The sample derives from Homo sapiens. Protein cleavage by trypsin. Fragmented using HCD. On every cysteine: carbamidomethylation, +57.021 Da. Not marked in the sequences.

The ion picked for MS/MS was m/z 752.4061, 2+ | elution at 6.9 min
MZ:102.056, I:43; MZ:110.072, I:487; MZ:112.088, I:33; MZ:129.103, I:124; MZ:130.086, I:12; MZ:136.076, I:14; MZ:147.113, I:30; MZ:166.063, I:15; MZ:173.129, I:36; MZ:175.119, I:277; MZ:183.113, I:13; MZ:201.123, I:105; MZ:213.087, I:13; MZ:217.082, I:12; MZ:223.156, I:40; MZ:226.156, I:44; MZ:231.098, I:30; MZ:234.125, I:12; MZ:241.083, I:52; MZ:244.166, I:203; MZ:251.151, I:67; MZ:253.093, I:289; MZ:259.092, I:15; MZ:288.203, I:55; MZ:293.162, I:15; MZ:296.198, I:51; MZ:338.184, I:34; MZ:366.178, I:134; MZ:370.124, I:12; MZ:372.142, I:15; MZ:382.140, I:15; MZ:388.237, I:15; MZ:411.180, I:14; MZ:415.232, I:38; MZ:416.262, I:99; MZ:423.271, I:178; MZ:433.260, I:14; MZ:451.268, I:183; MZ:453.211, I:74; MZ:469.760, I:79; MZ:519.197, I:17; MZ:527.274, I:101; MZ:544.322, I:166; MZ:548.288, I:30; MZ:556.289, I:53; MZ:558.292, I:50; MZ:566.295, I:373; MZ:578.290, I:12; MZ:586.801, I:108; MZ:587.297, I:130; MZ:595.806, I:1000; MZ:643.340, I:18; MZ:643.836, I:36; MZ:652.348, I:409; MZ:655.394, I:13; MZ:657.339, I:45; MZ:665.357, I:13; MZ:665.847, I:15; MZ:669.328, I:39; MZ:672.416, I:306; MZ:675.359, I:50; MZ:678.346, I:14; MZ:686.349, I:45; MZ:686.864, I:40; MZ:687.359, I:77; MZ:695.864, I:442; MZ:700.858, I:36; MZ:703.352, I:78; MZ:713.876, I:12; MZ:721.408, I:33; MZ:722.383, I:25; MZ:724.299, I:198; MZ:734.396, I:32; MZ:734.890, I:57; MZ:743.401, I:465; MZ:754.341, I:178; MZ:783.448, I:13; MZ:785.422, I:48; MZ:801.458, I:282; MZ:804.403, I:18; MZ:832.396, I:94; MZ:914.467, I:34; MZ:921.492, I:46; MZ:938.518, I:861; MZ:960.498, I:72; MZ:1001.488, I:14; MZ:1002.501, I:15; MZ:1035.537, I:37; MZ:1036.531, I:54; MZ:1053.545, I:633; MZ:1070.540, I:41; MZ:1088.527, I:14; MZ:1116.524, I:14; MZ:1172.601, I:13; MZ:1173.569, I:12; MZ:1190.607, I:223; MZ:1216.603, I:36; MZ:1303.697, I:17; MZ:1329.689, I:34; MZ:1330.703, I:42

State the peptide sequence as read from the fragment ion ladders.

A neutral mass of 1502.798 Da follows from the precursor at m/z 752.4061 with charge 2+.

The y ladder begins at 19.018 (water plus a proton) and is read from the C-terminus:
y1 175.119: +156.101 = R
y2 288.203: +113.084 = L/I
y3 416.262: +128.059 = Q
y4 544.322: +128.060 = Q
y5 672.416: +128.094 = K
y6 801.458: +129.042 = E
y7 938.518: +137.060 = H
y8 1053.545: +115.027 = D
y9 1190.607: +137.062 = H
y10 1303.697: +113.090 = L/I
MH+ minus the last y ion: 200.11 = a gap that fits L/I + S, or T + V (order open)

With a proton (1.007) as the starting point, the b ladder from the N-terminus reads:
b2 201.123: +200.116 = a gap that fits L/I + S, or T + V (order open)
b4 451.268: +250.145 = a gap that fits H + L/I (order open)
b5 566.295: +115.027 = D
b6 703.352: +137.057 = H
b7 832.396: +129.044 = E
b8 960.498: +128.102 = K
b10 1216.603: +256.105 = possibly Q + Q
b11 1329.689: +113.086 = L/I
Last b ion to whole peptide (MH+, less water): 156.11 = R

Partial sequence: {200.116}LHDHEKQQLR. I and L are not distinguished.

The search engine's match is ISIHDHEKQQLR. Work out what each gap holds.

IS accounts for the 200.116 gap (calc. 200.116).
Whole peptide: calculated 1502.795 Da, measured 1502.798.

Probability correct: 0.99
Ions assigned:
175.119 → y1
288.203 → y2
416.262 → y3
544.322 → y4
672.416 → y5
801.458 → y6
938.518 → y7
469.760 → y7(2+)
1053.545 → y8
527.274 → y8(2+)
1190.607 → y9
595.806 → y9(2+)
1303.697 → y10
652.348 → y10(2+)
695.864 → y11(2+)
201.123 → b2
451.268 → b4
566.295 → b5
703.352 → b6
832.396 → b7
960.498 → b8
1216.603 → b10
1329.689 → b11
655.394 → y5-NH3
783.448 → y6-H2O
921.492 → y7-NH3
1035.537 → y8-H2O
1172.601 → y9-H2O
1173.569 → y9-NH3
586.801 → y9-H2O(2+)
587.297 → y9-NH3(2+)
643.340 → y10-H2O(2+)
643.836 → y10-NH3(2+)
686.864 → y11-H2O(2+)
183.113 → b2-H2O
296.198 → b3-H2O
433.260 → b4-H2O
548.288 → b5-H2O
1070.540 → b9-H2O
173.129 → a2
423.271 → a4
675.359 → a6
804.403 → a7
743.401 → p-H2O(2+)
223.156 → internal IH-CO
251.151 → internal IH
253.093 → internal HD
338.184 → internal SIH
366.178 → internal IHD
453.211 → internal SIHD
519.197 → internal HDHE
102.056 → imm E
110.072 → imm H
112.088 → imm R-NH3
1330.703 → b11 iso1